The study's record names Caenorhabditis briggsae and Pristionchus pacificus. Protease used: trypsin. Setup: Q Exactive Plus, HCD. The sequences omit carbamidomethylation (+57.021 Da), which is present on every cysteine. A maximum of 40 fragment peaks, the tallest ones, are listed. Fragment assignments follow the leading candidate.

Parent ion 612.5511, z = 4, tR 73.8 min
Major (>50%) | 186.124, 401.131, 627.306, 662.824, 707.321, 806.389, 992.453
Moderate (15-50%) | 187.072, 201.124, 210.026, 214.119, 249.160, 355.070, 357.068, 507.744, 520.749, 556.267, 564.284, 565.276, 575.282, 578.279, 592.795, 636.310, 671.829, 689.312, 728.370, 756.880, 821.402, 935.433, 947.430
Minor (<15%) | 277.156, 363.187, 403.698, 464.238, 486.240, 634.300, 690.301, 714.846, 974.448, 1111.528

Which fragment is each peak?
y3 = 363.19 | y4 = 464.24 | y5 = 578.28 | y6 = 707.32 | y7 = 806.39 | y7++ = 403.70 | y8 = 935.43 | y9 = 992.45 | b2 = 214.12 | b9++ = 507.74 | b10++ = 564.28 | b11++ = 592.80 | b12++ = 636.31 | b13++ = 671.83 | b14++ = 728.37 | b15++ = 756.88 | b16++ = 821.40 | y6-H2O = 689.31 | y6-NH3 = 690.30 | y9-H2O = 974.45 | b12-H2O++ = 627.31 | b13-H2O++ = 662.82 | a2 = 186.12 | int(GE) = 187.07 | int(SL) = 201.12

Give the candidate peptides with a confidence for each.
{"NVPHDHSLNLGSALGEVENTSEK": "firm, 99%"}

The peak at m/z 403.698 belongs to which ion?
For m/z 403.698, the assignment is y7++: the last 7 residues (VENTSEK), charge 2+.

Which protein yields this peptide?
Hsp-16.41 (WBGene00277138, A0A2A6CB04, Pristionchus pacificus), residues 37 to 59.

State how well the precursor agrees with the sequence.
Since the calculated m/z is 612.5504, the error works out to +1.2 ppm.

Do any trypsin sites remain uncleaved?
Missed cleavages: none.